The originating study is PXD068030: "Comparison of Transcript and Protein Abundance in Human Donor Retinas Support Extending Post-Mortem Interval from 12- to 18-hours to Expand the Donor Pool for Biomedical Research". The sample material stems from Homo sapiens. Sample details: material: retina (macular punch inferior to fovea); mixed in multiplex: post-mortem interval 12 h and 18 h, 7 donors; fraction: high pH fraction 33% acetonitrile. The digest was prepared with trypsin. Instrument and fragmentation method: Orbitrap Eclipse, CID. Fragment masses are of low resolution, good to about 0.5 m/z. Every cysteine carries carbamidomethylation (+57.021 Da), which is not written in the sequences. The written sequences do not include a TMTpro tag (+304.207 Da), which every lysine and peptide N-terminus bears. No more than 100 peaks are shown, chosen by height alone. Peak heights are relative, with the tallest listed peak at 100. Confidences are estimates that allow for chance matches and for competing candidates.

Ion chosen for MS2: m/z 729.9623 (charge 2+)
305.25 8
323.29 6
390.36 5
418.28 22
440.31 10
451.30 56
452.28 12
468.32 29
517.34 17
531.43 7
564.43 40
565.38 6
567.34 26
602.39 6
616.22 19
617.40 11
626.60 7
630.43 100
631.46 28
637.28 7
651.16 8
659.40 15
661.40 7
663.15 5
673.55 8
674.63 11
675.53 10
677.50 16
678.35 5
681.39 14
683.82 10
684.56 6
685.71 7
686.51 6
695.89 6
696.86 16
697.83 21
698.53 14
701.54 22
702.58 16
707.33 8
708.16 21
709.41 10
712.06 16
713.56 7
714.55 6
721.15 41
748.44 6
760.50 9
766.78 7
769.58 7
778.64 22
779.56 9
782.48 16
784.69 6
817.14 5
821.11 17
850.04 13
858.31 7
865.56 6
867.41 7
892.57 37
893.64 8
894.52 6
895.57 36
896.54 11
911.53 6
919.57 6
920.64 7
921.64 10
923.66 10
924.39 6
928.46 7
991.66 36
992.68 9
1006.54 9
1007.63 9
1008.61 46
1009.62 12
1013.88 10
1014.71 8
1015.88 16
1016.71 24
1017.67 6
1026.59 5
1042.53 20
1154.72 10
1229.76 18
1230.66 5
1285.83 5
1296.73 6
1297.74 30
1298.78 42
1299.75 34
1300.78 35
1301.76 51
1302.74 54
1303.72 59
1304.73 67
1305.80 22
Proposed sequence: YVNTLLK (99%)
Modifications: only the fixed ones | Elemental formula: C56[13C]14H117N11[15N]4O17 | Calculated monoisotopic mass: 1457.9103 Da | Error: -0.2 ppm | Explained intensity: 31% | Backbone bonds with an ion: 6 of 6 | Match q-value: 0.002 | Protein match: Importin-13 (IPO13, O94829) | Taxon: Homo sapiens | Residues the ladder does not order: none
Fragment assignments: 451.30 y1, 564.43 y2, 677.50 y3, 778.64 y4, 892.57 y5, 991.66 y6, 468.32 b1, 567.34 b2, 681.39 b3, 782.48 b4, 895.57 b5, 1008.61 b6, 659.40 y3-H2O, 760.50 y4-H2O, 440.31 a1, 721.15 precursor-H2O 2+, 452.28 y1 isotope, 565.38 y2 isotope, 678.35 y3 isotope, 779.56 y4 isotope, 893.64 y5 isotope, 896.54 b5 isotope, 992.68 y6 isotope, 1009.62 b6 isotope